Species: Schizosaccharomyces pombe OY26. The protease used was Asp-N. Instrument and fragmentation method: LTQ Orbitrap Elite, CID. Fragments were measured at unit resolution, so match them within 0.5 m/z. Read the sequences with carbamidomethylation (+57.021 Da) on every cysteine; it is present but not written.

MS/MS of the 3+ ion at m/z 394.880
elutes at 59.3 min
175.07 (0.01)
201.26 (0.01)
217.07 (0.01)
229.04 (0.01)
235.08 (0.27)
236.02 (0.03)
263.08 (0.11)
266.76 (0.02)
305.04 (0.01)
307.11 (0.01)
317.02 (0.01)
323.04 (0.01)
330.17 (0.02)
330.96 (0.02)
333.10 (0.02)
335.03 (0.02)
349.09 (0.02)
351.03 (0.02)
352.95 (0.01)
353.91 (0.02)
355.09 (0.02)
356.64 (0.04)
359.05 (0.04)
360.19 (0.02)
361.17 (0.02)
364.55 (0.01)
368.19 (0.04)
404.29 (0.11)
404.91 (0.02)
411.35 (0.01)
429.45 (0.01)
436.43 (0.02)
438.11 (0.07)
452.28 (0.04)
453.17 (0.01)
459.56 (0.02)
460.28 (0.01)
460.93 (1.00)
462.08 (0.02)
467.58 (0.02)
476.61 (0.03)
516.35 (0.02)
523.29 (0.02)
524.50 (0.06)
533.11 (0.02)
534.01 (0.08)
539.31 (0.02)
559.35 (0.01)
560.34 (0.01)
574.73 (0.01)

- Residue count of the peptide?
  9 amino acid residues.

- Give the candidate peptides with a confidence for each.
  1. DFIRQYKNV	0.99

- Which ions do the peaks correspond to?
  235.08 -> a2; 263.08 -> b2; 404.29 -> y6²⁺; 460.93 -> y7²⁺; 523.29 -> y4